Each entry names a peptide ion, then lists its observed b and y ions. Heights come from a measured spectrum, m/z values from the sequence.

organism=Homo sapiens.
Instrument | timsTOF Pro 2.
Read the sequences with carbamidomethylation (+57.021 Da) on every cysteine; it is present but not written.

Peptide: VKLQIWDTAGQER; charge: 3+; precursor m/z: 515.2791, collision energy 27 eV
331.167 37 y6 2+
341.255 7 b3
384.742 40 b6 2+
432.220 16 y3
469.313 8 b4
489.242 87 y4
492.779 14 b8 2+
538.262 18 y9 2+
560.279 100 y5
582.397 47 b5
661.326 62 y6
768.477 16 b6
776.353 39 y7
883.504 16 b7
984.551 7 b8
1075.517 26 y9

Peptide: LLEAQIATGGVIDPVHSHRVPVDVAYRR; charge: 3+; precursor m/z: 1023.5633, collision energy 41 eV
356.218 100 b3
664.389 70 y5
668.398 23 b6
894.492 56 y15 2+
1053.594 23 b11
1115.104 86 y20 2+
1165.627 23 y21 2+
1281.705 28 b13

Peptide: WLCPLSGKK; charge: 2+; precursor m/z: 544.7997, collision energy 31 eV
300.171 39 b2
332.229 48 y3
419.261 12 y4
532.345 9 y5
629.398 100 y6
789.429 43 y7
902.513 56 y8

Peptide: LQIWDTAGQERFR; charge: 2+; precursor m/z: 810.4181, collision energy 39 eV
242.150 58 b2
355.234 25 b3
478.288 100 y3
541.313 71 b4
607.331 46 y4
656.340 50 b5
964.496 25 y8
1265.602 25 y10

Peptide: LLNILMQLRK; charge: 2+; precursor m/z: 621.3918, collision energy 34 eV
303.214 19 y2
341.218 83 b3
675.397 75 y5
788.481 91 y6
1015.608 100 y8
1128.692 40 y9

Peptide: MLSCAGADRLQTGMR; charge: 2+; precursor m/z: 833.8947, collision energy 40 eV
245.132 17 b2
332.164 15 b3
363.181 29 y3
464.229 100 y4
563.232 81 b5
592.287 67 y5
620.253 47 b6
691.290 39 b7
705.371 47 y6
806.317 13 b8
861.472 35 y7
962.418 40 b9
1175.595 65 y11
1203.561 44 b11
1304.609 13 b12
1492.671 28 b14